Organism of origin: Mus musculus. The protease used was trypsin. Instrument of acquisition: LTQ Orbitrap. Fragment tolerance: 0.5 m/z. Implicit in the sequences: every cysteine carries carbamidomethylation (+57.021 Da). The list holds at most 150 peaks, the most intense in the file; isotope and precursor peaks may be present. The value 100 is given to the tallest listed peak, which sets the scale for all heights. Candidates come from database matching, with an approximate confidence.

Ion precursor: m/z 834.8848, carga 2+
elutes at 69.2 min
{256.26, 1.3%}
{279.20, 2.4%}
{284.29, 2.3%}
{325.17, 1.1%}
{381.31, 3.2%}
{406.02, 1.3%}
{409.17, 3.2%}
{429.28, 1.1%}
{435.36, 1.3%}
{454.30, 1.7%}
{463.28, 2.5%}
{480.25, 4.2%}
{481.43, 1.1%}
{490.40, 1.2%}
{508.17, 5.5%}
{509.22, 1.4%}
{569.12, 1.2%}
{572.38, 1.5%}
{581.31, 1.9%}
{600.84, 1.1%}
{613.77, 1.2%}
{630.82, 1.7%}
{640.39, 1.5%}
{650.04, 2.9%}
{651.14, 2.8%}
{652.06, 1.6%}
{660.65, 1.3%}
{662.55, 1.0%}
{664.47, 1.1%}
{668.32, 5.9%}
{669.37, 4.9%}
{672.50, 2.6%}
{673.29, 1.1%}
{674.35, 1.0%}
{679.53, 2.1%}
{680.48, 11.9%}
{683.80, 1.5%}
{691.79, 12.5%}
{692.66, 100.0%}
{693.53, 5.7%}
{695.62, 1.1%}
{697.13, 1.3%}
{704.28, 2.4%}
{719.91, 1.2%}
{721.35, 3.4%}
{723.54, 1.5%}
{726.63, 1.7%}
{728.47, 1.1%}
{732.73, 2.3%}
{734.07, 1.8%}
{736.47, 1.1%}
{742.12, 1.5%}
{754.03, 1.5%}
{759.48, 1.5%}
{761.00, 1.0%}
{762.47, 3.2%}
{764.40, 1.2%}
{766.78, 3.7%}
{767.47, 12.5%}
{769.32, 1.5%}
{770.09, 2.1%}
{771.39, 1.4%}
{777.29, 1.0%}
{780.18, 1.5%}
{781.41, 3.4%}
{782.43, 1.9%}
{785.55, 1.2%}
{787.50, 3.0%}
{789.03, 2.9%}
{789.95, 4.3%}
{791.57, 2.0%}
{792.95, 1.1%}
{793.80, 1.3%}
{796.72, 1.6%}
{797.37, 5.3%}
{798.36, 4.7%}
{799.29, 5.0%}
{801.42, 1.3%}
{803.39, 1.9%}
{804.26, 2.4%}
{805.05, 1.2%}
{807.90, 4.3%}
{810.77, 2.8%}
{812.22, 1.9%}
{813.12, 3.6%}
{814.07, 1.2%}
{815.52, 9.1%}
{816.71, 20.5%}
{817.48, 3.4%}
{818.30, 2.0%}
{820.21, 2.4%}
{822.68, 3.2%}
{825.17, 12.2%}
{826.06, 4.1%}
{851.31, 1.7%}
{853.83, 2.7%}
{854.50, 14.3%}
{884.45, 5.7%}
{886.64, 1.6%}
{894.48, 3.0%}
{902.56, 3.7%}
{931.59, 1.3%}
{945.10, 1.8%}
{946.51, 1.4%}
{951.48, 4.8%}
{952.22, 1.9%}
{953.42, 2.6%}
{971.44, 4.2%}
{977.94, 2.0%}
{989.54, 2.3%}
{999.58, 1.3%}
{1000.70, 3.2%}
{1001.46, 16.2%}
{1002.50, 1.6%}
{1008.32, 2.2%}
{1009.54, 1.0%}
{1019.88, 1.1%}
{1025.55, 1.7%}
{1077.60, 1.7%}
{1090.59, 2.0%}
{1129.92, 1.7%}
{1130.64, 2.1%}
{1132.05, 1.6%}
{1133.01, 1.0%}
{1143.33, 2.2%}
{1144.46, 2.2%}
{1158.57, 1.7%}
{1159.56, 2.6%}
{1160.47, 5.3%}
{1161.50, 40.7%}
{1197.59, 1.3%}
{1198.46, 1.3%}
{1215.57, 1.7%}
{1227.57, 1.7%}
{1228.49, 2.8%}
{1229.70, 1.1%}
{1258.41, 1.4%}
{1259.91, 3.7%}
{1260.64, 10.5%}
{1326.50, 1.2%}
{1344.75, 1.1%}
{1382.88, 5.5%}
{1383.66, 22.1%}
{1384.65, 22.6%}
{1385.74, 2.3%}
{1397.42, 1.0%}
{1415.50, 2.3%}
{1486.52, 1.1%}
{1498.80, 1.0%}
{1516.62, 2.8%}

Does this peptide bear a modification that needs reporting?
Yes, the peptide carries a heavy SILAC label on K15.

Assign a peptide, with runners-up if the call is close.
GFGFVCFSSPEEATK(+6) (high)

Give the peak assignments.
[(680.48, "y6"), (767.47, "y7"), (854.50, "y8"), (1001.46, "y9"), (1161.50, "y10"), (1260.64, "y11"), (409.17, "b4"), (508.17, "b5"), (668.32, "b6"), (815.52, "b7"), (902.56, "b8"), (989.54, "b9"), (1415.50, "b13"), (1516.62, "b14"), (1144.46, "y10-NH3"), (884.45, "b8-H2O"), (971.44, "b9-H2O"), (381.31, "a4"), (480.25, "a5"), (509.22, "b5 isotope"), (1002.50, "y9 isotope")]

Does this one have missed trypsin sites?
No, none.

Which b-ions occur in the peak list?
b4, b5, b6, b7, b8, b9, b13 and b14.

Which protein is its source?
Polyadenylate-binding protein 1 (Pabpc1, P29341), residues 334 to 348 (not unique: other genes encoding it, 5).